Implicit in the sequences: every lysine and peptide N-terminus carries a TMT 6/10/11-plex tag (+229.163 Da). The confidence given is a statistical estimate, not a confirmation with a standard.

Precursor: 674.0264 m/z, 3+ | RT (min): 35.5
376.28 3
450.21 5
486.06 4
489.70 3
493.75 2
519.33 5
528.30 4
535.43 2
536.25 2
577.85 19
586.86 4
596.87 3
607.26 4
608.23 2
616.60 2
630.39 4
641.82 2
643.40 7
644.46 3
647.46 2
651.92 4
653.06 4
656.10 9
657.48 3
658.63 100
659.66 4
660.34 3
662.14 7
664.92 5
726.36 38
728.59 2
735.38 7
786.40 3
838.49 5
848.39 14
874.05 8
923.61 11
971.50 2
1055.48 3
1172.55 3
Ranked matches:
1) LADEQLSSVIQDM(+15.99)AVR | good
Modified residues: oxidation on M13
Calculated monoisotopic mass: 2019.0509 Da
Error: +3.2 ppm
Intensity explained: 61%
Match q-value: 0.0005
Species: Homo sapiens
Observed mass: 2019.057 Da
Assignments:
b8-H2O^2: 528.30
b9-H2O^2: 577.85
b9^2: 586.86
y5: 607.26
b10^2: 643.40
b4: 658.63
b4 M+1: 659.66
y6: 735.38
b5: 786.40
b13^2: 838.49
y7: 848.39
b14^2: 874.05
b15^2: 923.61
b9: 1172.55

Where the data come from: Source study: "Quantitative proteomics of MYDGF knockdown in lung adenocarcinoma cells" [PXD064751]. The biological material was derived from Homo sapiens. The protein sample was treated with trypsin for digestion. Measured on Orbitrap Fusion Lumos (CID). Low-resolution MS/MS; allow 0.5 m/z on fragment masses.